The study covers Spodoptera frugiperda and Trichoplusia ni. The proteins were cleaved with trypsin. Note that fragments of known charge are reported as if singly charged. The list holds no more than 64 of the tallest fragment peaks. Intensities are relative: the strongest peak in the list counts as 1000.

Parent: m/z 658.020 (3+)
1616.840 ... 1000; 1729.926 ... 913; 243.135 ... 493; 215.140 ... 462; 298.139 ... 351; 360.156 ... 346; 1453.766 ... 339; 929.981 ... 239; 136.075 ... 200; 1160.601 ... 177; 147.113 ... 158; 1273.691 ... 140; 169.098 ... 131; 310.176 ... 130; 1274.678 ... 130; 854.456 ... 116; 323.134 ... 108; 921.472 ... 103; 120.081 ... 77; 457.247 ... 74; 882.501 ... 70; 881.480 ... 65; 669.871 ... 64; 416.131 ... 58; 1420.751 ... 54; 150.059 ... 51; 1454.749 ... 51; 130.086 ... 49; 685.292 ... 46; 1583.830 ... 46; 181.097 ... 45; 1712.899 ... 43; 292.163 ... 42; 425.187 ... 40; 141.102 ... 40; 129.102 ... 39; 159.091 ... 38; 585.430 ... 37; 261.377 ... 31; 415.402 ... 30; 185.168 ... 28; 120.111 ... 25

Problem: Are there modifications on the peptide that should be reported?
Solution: No, there is none to report.

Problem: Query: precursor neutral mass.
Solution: In daltons, 1971.038, from (m/z − 1.00728) × 3.

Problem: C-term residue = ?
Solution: K (lysine).

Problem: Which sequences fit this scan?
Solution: LEIYDSLTRPVIDFYK
Match confidence: 0.99
Runners-up: none

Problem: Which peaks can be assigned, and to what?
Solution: {"y1": 147.113, "y2": 310.176, "y3": 457.247, "y7": 881.480, "y11++": 669.871, "y12": 1453.766, "y13": 1616.840, "y14": 1729.926, "y15++": 929.981, "b2": 243.135, "y1-H2O": 129.102, "y1-NH3": 130.086, "y2-H2O": 292.163, "y14-NH3": 1712.899, "y15-NH3++": 921.472, "a2": 215.140, "Imm-F": 120.081, "Imm-Y": 136.075}

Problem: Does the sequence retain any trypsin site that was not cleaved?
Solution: None.

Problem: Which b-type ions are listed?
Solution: b2.

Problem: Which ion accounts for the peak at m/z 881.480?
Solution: The peak at m/z 881.480 comes from y7, that is, the last 7 residues (PVIDFYK), charge 1+.